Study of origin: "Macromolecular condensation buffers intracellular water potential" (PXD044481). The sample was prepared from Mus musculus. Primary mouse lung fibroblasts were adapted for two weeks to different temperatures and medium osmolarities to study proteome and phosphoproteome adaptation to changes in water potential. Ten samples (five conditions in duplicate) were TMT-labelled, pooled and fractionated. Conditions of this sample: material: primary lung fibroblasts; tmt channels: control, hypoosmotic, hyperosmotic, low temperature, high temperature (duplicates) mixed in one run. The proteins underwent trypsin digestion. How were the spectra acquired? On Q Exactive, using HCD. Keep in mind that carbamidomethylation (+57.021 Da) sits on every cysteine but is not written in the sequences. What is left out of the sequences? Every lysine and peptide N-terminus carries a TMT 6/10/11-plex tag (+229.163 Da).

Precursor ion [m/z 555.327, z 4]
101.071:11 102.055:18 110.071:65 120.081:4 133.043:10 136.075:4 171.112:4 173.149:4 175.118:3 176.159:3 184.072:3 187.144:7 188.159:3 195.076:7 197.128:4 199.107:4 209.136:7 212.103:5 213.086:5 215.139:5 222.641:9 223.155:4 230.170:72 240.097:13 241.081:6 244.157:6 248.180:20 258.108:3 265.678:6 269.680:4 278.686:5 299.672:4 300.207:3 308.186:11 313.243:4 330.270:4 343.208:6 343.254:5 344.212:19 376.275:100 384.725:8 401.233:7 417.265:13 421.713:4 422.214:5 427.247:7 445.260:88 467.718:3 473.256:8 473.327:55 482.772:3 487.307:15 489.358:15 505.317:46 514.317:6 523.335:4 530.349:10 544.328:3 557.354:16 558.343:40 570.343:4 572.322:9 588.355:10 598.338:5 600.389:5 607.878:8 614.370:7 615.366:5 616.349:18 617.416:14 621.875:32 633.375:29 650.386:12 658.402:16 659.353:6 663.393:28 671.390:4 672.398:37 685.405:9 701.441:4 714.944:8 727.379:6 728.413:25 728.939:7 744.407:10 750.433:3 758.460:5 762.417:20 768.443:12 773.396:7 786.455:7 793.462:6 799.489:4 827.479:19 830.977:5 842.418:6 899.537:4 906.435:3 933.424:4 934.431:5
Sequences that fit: {"NTLPTKETIEQEK": "99%"}
PTMs: only the fixed ones; Molecular formula: C89[13C]12H171N20[15N]3O31; Monoisotopic mass: 2217.2825 Da; Matched intensity: 59%; Bonds covered: 10 of 12; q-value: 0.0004; Organism: Mus musculus
Peak assignments: y_1 376.28 | y_2 505.32 | y_3 633.38 | y_4 762.42 | y_10++ 830.98 | b_1 344.21 | b_2 445.26 | b_3 558.34 | b_6++ 557.35 | b_7++ 621.88 | b_8++ 672.40 | b_9++ 728.94 | b_10++ 793.46 | y_2-H2O 487.31 | y_2-H2O++ 244.16 | y_3-H2O 615.37 | y_3-NH3 616.35 | y_3-H2O++ 308.19 | y_4-H2O 744.41 | b_2-H2O 427.25 | b_8-H2O++ 663.39 | a_2 417.27 | a_3 530.35 | internal PT-CO 171.11 | internal TL-CO 187.14 | internal TL-H2O 197.13 | internal PT 199.11 | internal TL 215.14 | internal EQ-H2O 240.10 | internal EQ 258.11 | internal TKE-H2O 570.34 | internal TKE 588.36 | internal PTKE 685.41 | internal KETI 701.44 | internal PTKET 786.46 | internal PTKETI 899.54 | Q immonium 101.07 | E immonium 102.06 | whole tag 230.17
Another precursor seems to contribute: ENVSNCIQLK [z=3] - b_2 473.26 | y_2 489.36 | b_3 572.32 | y_3 617.42 | b_4 659.35 | b_5 773.40 | b_6 933.42